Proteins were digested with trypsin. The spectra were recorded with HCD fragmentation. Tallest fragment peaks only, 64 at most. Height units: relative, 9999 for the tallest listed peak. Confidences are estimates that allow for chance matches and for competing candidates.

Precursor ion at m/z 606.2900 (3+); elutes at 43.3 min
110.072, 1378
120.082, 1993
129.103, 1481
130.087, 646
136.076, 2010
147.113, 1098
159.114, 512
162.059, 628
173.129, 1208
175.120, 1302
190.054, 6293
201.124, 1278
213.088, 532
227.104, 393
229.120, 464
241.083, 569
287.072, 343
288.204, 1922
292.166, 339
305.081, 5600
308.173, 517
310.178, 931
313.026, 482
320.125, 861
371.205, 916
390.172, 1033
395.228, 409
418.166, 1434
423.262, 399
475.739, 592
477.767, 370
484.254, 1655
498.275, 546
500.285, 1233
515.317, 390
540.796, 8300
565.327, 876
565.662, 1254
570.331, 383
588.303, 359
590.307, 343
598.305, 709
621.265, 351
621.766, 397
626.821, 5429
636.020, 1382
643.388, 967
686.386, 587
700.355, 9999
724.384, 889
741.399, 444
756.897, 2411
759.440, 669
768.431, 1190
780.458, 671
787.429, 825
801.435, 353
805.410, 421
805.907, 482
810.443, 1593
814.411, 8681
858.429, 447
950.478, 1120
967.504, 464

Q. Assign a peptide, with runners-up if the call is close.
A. {"(+42.01)-M(+15.99)DLFGDLPEPERSPR": "99%"}

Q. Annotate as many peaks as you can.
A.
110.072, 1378 [?]
120.082, 1993 [Imm-F]
129.103, 1481 [?]
130.087, 646 [?]
136.076, 2010 [?]
147.113, 1098 [?]
159.114, 512 [?]
162.059, 628 [a1+]
173.129, 1208 [?]
175.120, 1302 [y1+]
190.054, 6293 [b1+]
201.124, 1278 [int DL-CO]
213.088, 532 [?]
227.104, 393 [int PE]
229.120, 464 [int DL]
241.083, 569 [b2-CH4SO+]
287.072, 343 [b2-H2O+]
288.204, 1922 [?]
292.166, 339 [?]
305.081, 5600 [b2+]
308.173, 517 [?]
310.178, 931 [?]
313.026, 482 [?]
320.125, 861 [int FGD]
371.205, 916 [y6++]
390.172, 1033 [a3+]
395.228, 409 [?]
418.166, 1434 [b3+]
423.262, 399 [?]
475.739, 592 [y8-NH3++]
477.767, 370 [?]
484.254, 1655 [y8++]
498.275, 546 [y4-NH3+]
500.285, 1233 [?]
515.317, 390 [?]
540.796, 8300 [y9++]
565.327, 876 [?]
565.662, 1254 [?]
570.331, 383 [?]
588.303, 359 [?]
590.307, 343 [?]
598.305, 709 [y10++]
621.265, 351 [?]
621.766, 397 [?]
626.821, 5429 [y11++]
636.020, 1382 [?]
643.388, 967 [?]
686.386, 587 [?]
700.355, 9999 [y12++]
724.384, 889 [y6-NH3+]
741.399, 444 [y6+]
756.897, 2411 [y13++]
759.440, 669 [?]
768.431, 1190 [?]
780.458, 671 [?]
787.429, 825 [?]
801.435, 353 [?]
805.410, 421 [y14-H2O++]
805.907, 482 [y14-H2O++ M+1]
810.443, 1593 [?]
814.411, 8681 [y14++]
858.429, 447 [?]
950.478, 1120 [y8-NH3+]
967.504, 464 [y8+]

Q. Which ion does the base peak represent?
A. The peak at m/z 700.355 is the ion y12++, which here means the last 12 residues (FGDLPEPERSPR), charge 2+.

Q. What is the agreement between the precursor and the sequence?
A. By calculation the m/z is 606.2893, which means an error of +1.1 ppm.